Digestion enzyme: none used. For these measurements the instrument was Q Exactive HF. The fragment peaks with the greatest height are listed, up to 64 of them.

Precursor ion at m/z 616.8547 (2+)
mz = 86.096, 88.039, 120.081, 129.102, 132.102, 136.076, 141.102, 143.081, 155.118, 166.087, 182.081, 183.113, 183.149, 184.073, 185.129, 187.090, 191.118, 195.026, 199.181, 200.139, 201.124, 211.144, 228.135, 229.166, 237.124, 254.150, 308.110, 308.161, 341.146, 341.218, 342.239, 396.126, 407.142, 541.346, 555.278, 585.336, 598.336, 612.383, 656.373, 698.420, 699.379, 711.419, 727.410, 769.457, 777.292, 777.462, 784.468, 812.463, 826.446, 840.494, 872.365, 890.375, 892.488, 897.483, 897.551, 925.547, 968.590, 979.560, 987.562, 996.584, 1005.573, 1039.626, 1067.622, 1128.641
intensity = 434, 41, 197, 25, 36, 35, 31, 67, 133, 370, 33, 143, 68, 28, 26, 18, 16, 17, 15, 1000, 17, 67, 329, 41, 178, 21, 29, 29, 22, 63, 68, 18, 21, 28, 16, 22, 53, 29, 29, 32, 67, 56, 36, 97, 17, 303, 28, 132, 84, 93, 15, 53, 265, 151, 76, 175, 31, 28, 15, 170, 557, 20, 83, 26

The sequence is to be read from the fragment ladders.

Precursor m/z 616.8547 at 2+ works out to 1231.695 Da neutral mass.

y-ion series, C-terminus onward, starting at 19.018 (water plus a proton):
y1 166.087: +147.069 = F
y2 237.124: +71.037 = A
y3 308.161: +71.037 = A
y(n) 777.462: +469.301 = a gap, left open
y(n) 892.488: +115.026 = D
y(n) 1005.573: +113.085 = L/I
Subtracting the last y ion from MH+: 227.13 = tentatively A + R, or L/I + N, or Q + V, order unknown

b series, read from the N-terminus, starting from a proton (1.007):
b2 228.135: +227.128 = tentatively A + R, or L/I + N, or Q + V, order unknown
b3 341.218: +113.083 = L/I
b(n) 699.379: +358.161 = a gap, left open
b(n) 812.463: +113.084 = L/I
b(n) 925.547: +113.084 = L/I
b(n) 996.584: +71.037 = A
b(n) 1067.622: +71.038 = A
Last b -> MH+ - H2O (whole peptide): 147.07 = F

Across the two ladders, b 699.379 to the complement of y 777.462: 243.13 = tentatively D + K, or R + S, order unknown

That gives <gap 227.128>LD<gap 243.13>LLAAF; these steps do not settle the rest. I and L are not distinguished.

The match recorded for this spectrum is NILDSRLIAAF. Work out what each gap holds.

227.128: NI, 227.127 by calculation
243.13: SR, 243.133 by calculation
The peptide's calculated mass is 1231.692 Da.

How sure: 99%
Assigned peaks:
86.096,L/I immonium
88.039,D immonium
120.081,F immonium
143.081,internal AA
166.087,y(1)
185.129,internal IA
200.139,a(2)
228.135,b(2)
237.124,y(2)
308.161,y(3)
341.218,b(3)
699.379,b(6)
777.462,y(7)
784.468,a(7)
812.463,b(7)
892.488,y(8)
897.551,a(8)
925.547,b(8)
968.590,a(9)
979.560,b(9)-NH3
987.562,y(9)-H2O
996.584,b(9)
1005.573,y(9)
1039.626,a(10)
1067.622,b(10)